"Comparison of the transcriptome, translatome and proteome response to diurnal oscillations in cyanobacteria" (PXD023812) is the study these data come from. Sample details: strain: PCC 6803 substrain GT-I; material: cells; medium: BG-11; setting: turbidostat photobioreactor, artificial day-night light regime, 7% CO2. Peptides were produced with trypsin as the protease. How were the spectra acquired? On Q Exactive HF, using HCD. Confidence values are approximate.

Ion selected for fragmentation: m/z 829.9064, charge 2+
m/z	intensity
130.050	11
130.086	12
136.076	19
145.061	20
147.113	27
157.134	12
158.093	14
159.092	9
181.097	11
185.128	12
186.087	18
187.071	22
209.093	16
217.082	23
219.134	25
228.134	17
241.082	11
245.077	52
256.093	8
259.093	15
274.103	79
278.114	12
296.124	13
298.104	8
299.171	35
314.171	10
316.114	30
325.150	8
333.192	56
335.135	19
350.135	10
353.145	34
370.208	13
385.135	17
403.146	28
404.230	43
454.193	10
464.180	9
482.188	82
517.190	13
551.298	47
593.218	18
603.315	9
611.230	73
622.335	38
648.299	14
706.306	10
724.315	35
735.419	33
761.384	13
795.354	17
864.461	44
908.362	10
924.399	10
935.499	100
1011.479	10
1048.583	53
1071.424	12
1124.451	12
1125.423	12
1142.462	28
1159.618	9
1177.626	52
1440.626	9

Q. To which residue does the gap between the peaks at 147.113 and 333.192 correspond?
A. Measured gap 186.079 versus residue mass 186.079: a match to tryptophan (W).

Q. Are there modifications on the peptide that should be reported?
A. Affirmative: cyclisation to pyroglutamate on the N-terminus.

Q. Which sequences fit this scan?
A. [-17.0265]-QPSGEELAELAFAWK (secure, 99%)

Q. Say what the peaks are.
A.
935.499 → y8
482.188 → b5
274.103 → internal-SGE
611.230 → b6
333.192 → y2
1048.583 → y9
1177.626 → y10
551.298 → y4
864.461 → y7
404.230 → y3
622.335 → y5
724.315 → b7
353.145 → b4
735.419 → y6
403.146 → internal-SGEE
147.113 → y1
187.071 → internal-GE
145.061 → internal-SG
335.135 → b4-H2O
593.218 → b6-H2O
795.354 → b8
209.093 → b2
259.093 → internal-EE
296.124 → b3
185.128 → internal-LA
157.134 → internal-LA-CO
130.086 → y1-NH3
278.114 → b3-H2O
181.097 → a2
241.082 → internal-EE-H2O
706.306 → b7-H2O
454.193 → a5
314.171 → internal-ELA
924.399 → b9
464.180 → b5-H2O
1159.618 → y10-H2O
159.092 → immonium W
325.150 → a4
256.093 → internal-SGE-H2O
Probably mixed in: DEANSYLDYAINALS/2 at m/z 829.88, with y2 219.134, b2 245.077, b3 316.114, b5 517.190, b8 908.362, b9 1071.424, b10 1142.462, b13 1440.626